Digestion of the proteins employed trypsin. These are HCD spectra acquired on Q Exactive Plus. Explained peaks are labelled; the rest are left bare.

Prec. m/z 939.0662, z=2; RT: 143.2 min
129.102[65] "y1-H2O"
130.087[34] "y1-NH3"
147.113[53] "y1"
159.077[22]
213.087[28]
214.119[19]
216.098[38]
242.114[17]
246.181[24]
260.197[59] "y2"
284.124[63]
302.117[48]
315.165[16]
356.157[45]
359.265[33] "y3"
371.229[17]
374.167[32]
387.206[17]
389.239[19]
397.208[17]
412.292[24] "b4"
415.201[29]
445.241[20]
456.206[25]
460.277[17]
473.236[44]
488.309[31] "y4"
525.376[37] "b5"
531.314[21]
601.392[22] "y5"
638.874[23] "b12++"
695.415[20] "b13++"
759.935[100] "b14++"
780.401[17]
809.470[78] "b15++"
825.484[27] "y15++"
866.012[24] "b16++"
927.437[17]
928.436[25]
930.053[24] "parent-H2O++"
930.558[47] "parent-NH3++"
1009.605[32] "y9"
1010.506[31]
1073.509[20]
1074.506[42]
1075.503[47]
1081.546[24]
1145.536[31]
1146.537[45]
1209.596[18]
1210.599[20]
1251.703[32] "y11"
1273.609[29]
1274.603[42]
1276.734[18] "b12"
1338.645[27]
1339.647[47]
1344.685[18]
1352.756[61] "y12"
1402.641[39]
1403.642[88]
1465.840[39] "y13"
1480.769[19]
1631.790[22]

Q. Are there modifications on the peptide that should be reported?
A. None.

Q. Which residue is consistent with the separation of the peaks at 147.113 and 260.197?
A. The residue matching the gap of 113.084 is leucine or isoleucine (L/I), residue mass 113.084.

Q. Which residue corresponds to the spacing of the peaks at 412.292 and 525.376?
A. A gap of 113.084 fits leucine or isoleucine (L/I), residue mass 113.084.

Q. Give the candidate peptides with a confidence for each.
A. KVALLTNQGTHIIEVLK (confidence 0.99)

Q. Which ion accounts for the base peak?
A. The peak at m/z 759.935 belongs to b14++, i.e. the first 14 residues (KVALLTNQGTHIIE), charge 2+.

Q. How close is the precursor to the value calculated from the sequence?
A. Compared with the calculated m/z (939.0646), the error amounts to +1.7 ppm.

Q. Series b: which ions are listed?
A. b4, b5, b12, b13, b14, b15 and b16.

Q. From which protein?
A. Nuclear pore complex protein Nup154 (Nup154, Q9V463), residues 491 to 507.